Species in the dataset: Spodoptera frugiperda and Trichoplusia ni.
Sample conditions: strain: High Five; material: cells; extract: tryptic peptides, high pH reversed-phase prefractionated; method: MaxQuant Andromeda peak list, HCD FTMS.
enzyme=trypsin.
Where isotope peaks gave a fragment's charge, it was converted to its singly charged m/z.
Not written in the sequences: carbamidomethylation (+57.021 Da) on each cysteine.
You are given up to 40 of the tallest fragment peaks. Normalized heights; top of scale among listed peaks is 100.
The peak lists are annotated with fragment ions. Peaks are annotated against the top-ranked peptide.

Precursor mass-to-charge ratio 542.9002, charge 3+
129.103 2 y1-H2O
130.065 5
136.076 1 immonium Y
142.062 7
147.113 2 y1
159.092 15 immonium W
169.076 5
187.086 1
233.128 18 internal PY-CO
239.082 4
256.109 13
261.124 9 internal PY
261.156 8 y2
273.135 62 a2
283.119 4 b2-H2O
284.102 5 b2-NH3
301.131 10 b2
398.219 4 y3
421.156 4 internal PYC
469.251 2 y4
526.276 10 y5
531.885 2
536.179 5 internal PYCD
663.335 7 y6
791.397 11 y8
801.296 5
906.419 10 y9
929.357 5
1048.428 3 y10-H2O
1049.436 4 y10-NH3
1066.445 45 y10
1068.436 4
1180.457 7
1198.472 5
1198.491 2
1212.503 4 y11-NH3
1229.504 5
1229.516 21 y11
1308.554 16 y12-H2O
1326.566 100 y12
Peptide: NWPYCDGAHGAHNK
Probability: 0.99
Monoisotopic mass: 1625.6794 Da
Precursor error: -0.4 ppm
Matched intensity: 85%
Backbone bonds with an ion: 11 of 13
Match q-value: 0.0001